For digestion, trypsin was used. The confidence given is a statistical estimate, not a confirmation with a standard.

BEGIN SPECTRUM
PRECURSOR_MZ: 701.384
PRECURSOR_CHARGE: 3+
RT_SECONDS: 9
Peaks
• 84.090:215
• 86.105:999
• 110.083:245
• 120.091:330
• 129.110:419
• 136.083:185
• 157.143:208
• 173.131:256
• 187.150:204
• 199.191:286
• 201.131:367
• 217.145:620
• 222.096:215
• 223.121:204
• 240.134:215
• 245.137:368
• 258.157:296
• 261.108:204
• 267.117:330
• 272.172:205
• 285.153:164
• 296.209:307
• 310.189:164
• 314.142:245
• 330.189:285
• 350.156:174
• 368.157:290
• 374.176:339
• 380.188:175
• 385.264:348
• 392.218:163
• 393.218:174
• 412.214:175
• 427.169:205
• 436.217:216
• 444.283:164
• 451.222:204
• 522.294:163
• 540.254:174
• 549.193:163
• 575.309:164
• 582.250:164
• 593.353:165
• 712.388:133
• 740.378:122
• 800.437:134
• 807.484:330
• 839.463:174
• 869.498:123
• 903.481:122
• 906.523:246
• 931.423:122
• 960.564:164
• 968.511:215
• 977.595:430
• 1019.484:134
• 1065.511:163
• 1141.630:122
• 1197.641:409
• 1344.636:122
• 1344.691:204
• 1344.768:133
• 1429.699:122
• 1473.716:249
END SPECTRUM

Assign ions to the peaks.
y3 +PIR = 385.26, y4 +H = 522.29, y5 +A = 593.35, y7 +TL = 807.48, y8 +V = 906.52, y9 +A = 977.60, y11 +GY = 1197.64, y12 +F = 1344.77, b2 +IS = 201.13, y9-NH3 = 960.56, b7-H2O = 740.38, a2 = 173.13, internal FGY = 368.16, internal PFE = 374.18

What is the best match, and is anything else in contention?
1) ISLAPFEFGYAVTLAHPIR: 99%

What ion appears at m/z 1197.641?
At m/z 1197.641 the ion is y11, which denotes the last 11 residues (GYAVTLAHPIR), charge 1+.

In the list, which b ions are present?
b2.

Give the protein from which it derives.
DNA-directed RNA polymerase subunit alpha (rpoA, P56001, Helicobacter pylori), residues 26 to 44.